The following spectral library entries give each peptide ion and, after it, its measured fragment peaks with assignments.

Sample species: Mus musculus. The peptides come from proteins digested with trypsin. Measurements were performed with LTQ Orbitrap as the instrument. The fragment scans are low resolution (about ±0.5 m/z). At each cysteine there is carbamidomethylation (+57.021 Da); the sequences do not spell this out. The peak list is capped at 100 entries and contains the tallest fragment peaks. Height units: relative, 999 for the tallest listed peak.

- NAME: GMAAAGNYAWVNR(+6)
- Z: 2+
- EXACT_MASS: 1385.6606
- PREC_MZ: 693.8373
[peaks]
252.21, Intensität 20
260.17, Intensität 26 (b3)
278.22, Intensität 62 (y2-NH3)
286.14, Intensität 37
295.24, Intensität 208 (y2)
303.30, Intensität 48
309.20, Intensität 23
326.24, Intensität 80
331.19, Intensität 72 (b4)
349.35, Intensität 69
357.21, Intensität 38
374.41, Intensität 29
377.12, Intensität 24
383.33, Intensität 29
389.39, Intensität 24
393.31, Intensität 26
394.30, Intensität 491 (y3)
402.19, Intensität 148 (b5)
459.34, Intensität 72 (b6)
480.37, Intensität 33
512.40, Intensität 75
528.15, Intensität 27
529.01, Intensität 41
555.34, Intensität 71 (b7-H2O)
556.41, Intensität 187
563.28, Intensität 25
564.41, Intensität 106 (y10++)
573.29, Intensität 36 (b7)
575.39, Intensität 31
580.48, Intensität 876 (y4)
591.18, Intensität 25
599.85, Intensität 137 (y11++)
614.28, Intensität 32
620.43, Intensität 27
627.17, Intensität 74
632.68, Intensität 21
634.27, Intensität 23
636.22, Intensität 42
638.86, Intensität 21
640.80, Intensität 43
645.08, Intensität 22
647.59, Intensität 40
649.77, Intensität 32
650.73, Intensität 127
651.44, Intensität 455 (y5)
652.47, Intensität 27 (y5 13C)
657.12, Intensität 37
658.49, Intensität 276
663.24, Intensität 22
667.86, Intensität 29
670.82, Intensität 40
671.70, Intensität 65
672.91, Intensität 30
675.20, Intensität 109
676.13, Intensität 98
676.73, Intensität 226
679.74, Intensität 21
681.34, Intensität 45
684.23, Intensität 225
685.13, Intensität 384 (precursor-H2O++)
701.37, Intensität 35
718.28, Intensität 54 (b8-H2O)
719.31, Intensität 326 (b8-NH3)
733.65, Intensität 24
736.34, Intensität 97 (b8)
742.21, Intensität 32
771.47, Intensität 55
772.48, Intensität 81
789.49, Intensität 104
790.45, Intensität 403
807.47, Intensität 257 (b9)
814.03, Intensität 53
814.64, Intensität 288 (y6)
855.53, Intensität 23
870.59, Intensität 32
873.31, Intensität 60
874.51, Intensität 25
906.61, Intensität 20
928.02, Intensität 30
928.68, Intensität 244 (y7)
941.57, Intensität 25
948.38, Intensität 20
958.55, Intensität 31
968.74, Intensität 41
975.74, Intensität 148
976.54, Intensität 169 (b10-NH3)
981.73, Intensität 33
985.52, Intensität 999 (y8)
993.43, Intensität 303 (b10)
1018.54, Intensität 26
1036.54, Intensität 48
1037.45, Intensität 32
1039.75, Intensität 23
1056.55, Intensität 523 (y9)
1074.56, Intensität 48 (b11-H2O)
1075.39, Intensität 135
1092.48, Intensität 285 (b11)
1127.67, Intensität 82 (y10)
1198.62, Intensität 35 (y11)
1206.50, Intensität 88 (b12)
Confidence in the match: near certain

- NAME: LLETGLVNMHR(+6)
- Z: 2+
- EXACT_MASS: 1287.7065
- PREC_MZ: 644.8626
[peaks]
199.24, Intensität 40
227.10, Intensität 117 (b2)
318.12, Intensität 79 (y2)
420.26, Intensität 36
421.37, Intensität 46
430.24, Intensität 50
431.30, Intensität 27
438.90, Intensität 34
448.19, Intensität 137
449.23, Intensität 125
457.15, Intensität 63 (b4)
467.40, Intensität 180 (y8++)
481.87, Intensität 39
486.10, Intensität 42
487.00, Intensität 28
494.46, Intensität 34
495.11, Intensität 81
496.08, Intensität 77
513.58, Intensität 73
514.19, Intensität 54 (b5)
522.69, Intensität 286
523.34, Intensität 26
528.27, Intensität 30
530.33, Intensität 28
531.67, Intensität 364 (y9++)
537.77, Intensität 39
556.82, Intensität 43
559.75, Intensität 47
563.21, Intensität 411 (y4)
571.91, Intensität 86
579.25, Intensität 36
585.22, Intensität 38
586.52, Intensität 40
587.44, Intensität 27
588.38, Intensität 182 (y10++)
590.76, Intensität 34
591.48, Intensität 34
592.10, Intensität 177
597.46, Intensität 33
599.23, Intensität 107 (a6)
600.19, Intensität 59
601.27, Intensität 111
602.33, Intensität 99
607.76, Intensität 91
608.56, Intensität 124
609.26, Intensität 118 (b6-H2O)
610.98, Intensität 26
613.35, Intensität 98
614.29, Intensität 42
616.04, Intensität 60
617.83, Intensität 74
620.91, Intensität 104
621.85, Intensität 40
622.81, Intensität 181
623.82, Intensität 45
625.07, Intensität 58
626.31, Intensität 291
627.38, Intensität 260
628.62, Intensität 65
629.40, Intensität 115
631.17, Intensität 91
632.19, Intensität 65
632.97, Intensität 43
633.71, Intensität 128
635.19, Intensität 308
635.92, Intensität 677 (precursor-H2O++)
662.20, Intensität 309 (y5)
664.43, Intensität 27
677.61, Intensität 33
690.97, Intensität 32
692.44, Intensität 45
698.39, Intensität 32
705.12, Intensität 32
708.28, Intensität 129 (b7-H2O)
714.19, Intensität 47
716.11, Intensität 31
726.07, Intensität 51
732.38, Intensität 32
733.85, Intensität 50
740.82, Intensität 119
741.62, Intensität 999
742.45, Intensität 139
752.99, Intensität 36
772.74, Intensität 31
775.32, Intensität 159 (y6)
815.34, Intensität 66 (y7-NH3)
822.61, Intensität 30
823.44, Intensität 29
832.30, Intensität 438 (y7)
843.83, Intensität 75
886.71, Intensität 123
887.44, Intensität 258
888.36, Intensität 26
933.35, Intensität 455 (y8)
971.51, Intensität 34 (b9)
1044.65, Intensität 35
1045.49, Intensität 36
1062.21, Intensität 260 (y9)
1063.34, Intensität 38 (y9 13C)
1108.39, Intensität 161 (b10)
Confidence in the match: near certain

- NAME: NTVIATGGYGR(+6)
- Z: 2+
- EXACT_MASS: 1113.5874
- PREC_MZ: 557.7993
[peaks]
199.18, Intensität 14
216.11, Intensität 98 (b2)
238.14, Intensität 35 (y2)
257.33, Intensität 13
271.29, Intensität 13
286.50, Intensität 11
297.13, Intensität 61 (b3-H2O)
315.15, Intensität 213 (b3)
367.41, Intensität 15
368.22, Intensität 10
385.23, Intensität 17
401.35, Intensität 49 (y3)
406.34, Intensität 35
410.06, Intensität 22
411.03, Intensität 13
428.30, Intensität 142 (b4)
441.29, Intensität 17
442.86, Intensität 10
450.33, Intensität 23 (y9++)
452.05, Intensität 12
458.37, Intensität 110 (y4)
462.14, Intensität 14
466.89, Intensität 12
480.61, Intensität 14
481.33, Intensität 65 (b5-H2O)
482.34, Intensität 26
485.54, Intensität 17
486.49, Intensität 13
487.32, Intensität 20
497.24, Intensität 10
498.39, Intensität 27
499.16, Intensität 85
500.19, Intensität 11
500.90, Intensität 22 (y10++)
510.68, Intensität 11
511.68, Intensität 11
512.49, Intensität 12
513.30, Intensität 14
514.44, Intensität 35
515.38, Intensität 545 (y5)
516.45, Intensität 18 (y5 13C)
517.71, Intensität 11
521.20, Intensität 27
522.39, Intensität 86
526.41, Intensität 38
527.12, Intensität 60
528.16, Intensität 53
531.01, Intensität 10
533.19, Intensität 32
534.22, Intensität 45
535.30, Intensität 58
536.14, Intensität 59
536.86, Intensität 27
537.66, Intensität 13
538.91, Intensität 37
539.96, Intensität 141
541.27, Intensität 108
542.60, Intensität 62
543.29, Intensität 27
544.38, Intensität 12
545.39, Intensität 52
546.26, Intensität 25
547.24, Intensität 34
548.74, Intensität 999 (precursor-H2O++)
549.44, Intensität 76
581.64, Intensität 12
582.40, Intensität 91 (b6-H2O)
583.34, Intensität 36
599.61, Intensität 21
600.40, Intensität 106 (b6)
615.42, Intensität 17
616.39, Intensität 263 (y6)
627.44, Intensität 22
628.33, Intensität 14
639.45, Intensität 47 (b7-H2O)
640.45, Intensität 17
656.73, Intensität 14
657.46, Intensität 39 (b7)
669.61, Intensität 13
683.31, Intensität 17
685.69, Intensität 12
686.60, Intensität 46
687.35, Intensität 414 (y7)
691.08, Intensität 12
692.15, Intensität 11
696.42, Intensität 14
697.46, Intensität 16
714.41, Intensität 17
728.64, Intensität 17
772.41, Intensität 11
782.53, Intensität 44 (y8-H2O)
799.84, Intensität 89
800.49, Intensität 683 (y8)
823.30, Intensität 14
859.42, Intensität 19
877.39, Intensität 61 (b9)
898.96, Intensität 36
899.58, Intensität 219 (y9)
902.53, Intensität 17
934.57, Intensität 25 (b10)
Confidence in the match: near certain